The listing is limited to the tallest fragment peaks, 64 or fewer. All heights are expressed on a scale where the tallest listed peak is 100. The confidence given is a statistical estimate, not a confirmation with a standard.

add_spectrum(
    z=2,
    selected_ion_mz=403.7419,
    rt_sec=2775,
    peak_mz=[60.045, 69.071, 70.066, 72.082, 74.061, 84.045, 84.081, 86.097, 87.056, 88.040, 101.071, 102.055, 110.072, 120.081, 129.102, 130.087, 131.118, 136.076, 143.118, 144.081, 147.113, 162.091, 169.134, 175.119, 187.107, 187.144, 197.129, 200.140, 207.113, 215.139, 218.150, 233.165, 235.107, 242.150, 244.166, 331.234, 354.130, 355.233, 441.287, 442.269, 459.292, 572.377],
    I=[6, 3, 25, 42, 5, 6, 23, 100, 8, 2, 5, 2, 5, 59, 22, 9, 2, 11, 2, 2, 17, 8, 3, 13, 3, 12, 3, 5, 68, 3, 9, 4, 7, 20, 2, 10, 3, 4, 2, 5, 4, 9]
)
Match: SFIQLAK (secure, 99%)
Calculated monoisotopic mass: 805.4698 Da | Precursor error: -0.7 ppm | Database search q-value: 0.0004 | Measured neutral mass: 805.469 Da | Residues whose order the peaks leave open: S1-F2
Fragment annotation: 60.045 (a1), 84.045 (Imm-Q-NH3), 84.081 (Imm-K-NH3), 86.097 (Imm-L/I), 101.071 (Imm-Q), 120.081 (Imm-F), 129.102 (y1-H2O), 130.087 (y1-NH3), 147.113 (y1), 200.140 (y2-H2O), 207.113 (a2), 218.150 (y2), 235.107 (b2), 242.150 (int(IQ)), 331.234 (y3), 355.233 (int(IQL)), 442.269 (y4-NH3), 459.292 (y4), 572.377 (y5)

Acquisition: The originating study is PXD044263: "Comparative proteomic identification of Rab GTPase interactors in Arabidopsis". Origin (species): Arabidopsis thaliana. Sample conditions: strain: Col-0; material: roots; treatment: naphthyl acetic acid; dose: 5 µM; time: 3 days after treatment (17 days growth); medium: 0.3x Murashige and Skoog, 1% sucrose, liquid; extract: anti-GFP co-immunoprecipitation of crosslinked microsomes. The proteins had been digested by trypsin. The instrument in this experiment was Q Exactive.